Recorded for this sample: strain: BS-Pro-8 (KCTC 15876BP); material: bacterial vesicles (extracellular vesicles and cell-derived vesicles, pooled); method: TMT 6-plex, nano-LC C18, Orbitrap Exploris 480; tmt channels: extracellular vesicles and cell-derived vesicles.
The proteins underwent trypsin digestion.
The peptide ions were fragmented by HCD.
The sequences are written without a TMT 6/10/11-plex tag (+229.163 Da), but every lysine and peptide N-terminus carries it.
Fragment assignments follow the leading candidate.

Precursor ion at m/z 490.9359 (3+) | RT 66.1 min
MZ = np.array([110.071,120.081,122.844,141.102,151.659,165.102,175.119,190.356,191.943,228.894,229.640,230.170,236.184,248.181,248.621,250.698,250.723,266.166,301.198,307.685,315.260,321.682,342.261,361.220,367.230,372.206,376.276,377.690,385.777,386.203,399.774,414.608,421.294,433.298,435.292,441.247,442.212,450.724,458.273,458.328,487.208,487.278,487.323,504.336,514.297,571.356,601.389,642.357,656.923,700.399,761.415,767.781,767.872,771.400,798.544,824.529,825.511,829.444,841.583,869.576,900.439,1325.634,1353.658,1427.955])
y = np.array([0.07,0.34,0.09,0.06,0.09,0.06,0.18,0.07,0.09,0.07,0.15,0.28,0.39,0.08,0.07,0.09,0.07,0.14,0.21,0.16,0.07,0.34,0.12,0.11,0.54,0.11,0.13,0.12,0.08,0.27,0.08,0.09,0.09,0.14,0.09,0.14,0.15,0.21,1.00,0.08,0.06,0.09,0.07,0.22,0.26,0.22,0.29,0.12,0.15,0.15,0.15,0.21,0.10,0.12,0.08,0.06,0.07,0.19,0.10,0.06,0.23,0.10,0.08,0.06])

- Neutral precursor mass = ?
  1469.786 Da, i.e. (m/z − 1.00728) × 3.

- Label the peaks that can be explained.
  y1 = 175.119, y3 = 361.220, y4 = 458.273, y4 2+ = 229.640, y5 = 571.356, y6 = 700.399, y7 = 829.444, b1 = 367.230, b2 = 514.297, b3 = 642.357, b3 2+ = 321.682, b4 = 771.400, b4 2+ = 386.203, b5 = 900.439, b5 2+ = 450.724, y4-NH3 = 441.247, b4-NH3 2+ = 377.690, b5-NH3 2+ = 442.212, immonium H = 110.071, immonium F = 120.081, intact tag = 230.170

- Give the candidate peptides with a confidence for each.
  HFQEEIPSVR
Assignment confidence: 99%

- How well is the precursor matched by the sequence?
  The theoretical m/z is 490.9349, which gives an error of +2.0 ppm.